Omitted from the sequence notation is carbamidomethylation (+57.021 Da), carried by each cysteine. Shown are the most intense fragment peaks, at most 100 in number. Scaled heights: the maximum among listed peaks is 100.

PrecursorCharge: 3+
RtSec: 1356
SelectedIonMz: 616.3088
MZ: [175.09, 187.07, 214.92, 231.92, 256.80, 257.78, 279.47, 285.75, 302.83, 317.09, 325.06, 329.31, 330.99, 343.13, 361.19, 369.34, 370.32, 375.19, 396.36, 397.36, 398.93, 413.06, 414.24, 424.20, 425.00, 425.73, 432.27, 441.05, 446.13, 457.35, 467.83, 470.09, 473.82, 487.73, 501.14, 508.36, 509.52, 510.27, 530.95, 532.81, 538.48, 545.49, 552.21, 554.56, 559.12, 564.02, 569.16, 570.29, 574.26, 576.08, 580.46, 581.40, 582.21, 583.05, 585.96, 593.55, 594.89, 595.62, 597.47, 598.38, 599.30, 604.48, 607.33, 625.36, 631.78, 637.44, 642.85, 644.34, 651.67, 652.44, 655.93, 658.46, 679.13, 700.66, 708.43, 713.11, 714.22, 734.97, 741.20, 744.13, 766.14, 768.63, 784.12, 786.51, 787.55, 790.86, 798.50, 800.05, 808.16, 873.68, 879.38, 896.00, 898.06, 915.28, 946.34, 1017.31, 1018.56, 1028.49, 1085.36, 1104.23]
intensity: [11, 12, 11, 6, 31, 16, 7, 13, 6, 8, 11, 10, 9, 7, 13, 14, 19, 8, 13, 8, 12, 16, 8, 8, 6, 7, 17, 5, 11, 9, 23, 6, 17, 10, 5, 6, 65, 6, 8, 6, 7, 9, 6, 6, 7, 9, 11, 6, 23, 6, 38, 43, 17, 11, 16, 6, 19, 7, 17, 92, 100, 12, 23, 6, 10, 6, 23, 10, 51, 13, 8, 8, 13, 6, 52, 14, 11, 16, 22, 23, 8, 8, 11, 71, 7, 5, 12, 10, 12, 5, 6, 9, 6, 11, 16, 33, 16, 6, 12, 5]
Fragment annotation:
175.09: y1 +R
361.19: y3 +EG
432.27: y4 +A
545.49: y5 +L
658.46: y6 +L
786.51: y7 +Q
651.67: b11²⁺
708.43: b12²⁺ +L
744.13: b13²⁺ +A
343.13: y3-H2O
329.31: a3
787.55: y7 isotope
Matches:
- REAQTQEAM[Oxidation]QLLAEGR [0.99]
Matched intensity: 18%
Bonds covered: 6 of 15
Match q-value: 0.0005
Order taken from the database: R1-M9, E14-G15

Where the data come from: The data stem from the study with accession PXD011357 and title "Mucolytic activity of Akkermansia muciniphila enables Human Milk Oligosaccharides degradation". The sample comes from Akkermansia muciniphila ATCC BAA-835. Sample conditions: strain: Muc T (ATCC BAA-835); material: cells; genotype: wild type; medium: basal medium with 0.5% purified mucin; time: 15 h. The protein sample was treated with trypsin for digestion. The peptide ions were fragmented by CID; the mass spectrometer was LTQ Orbitrap. Fragment tolerance: 0.5 m/z.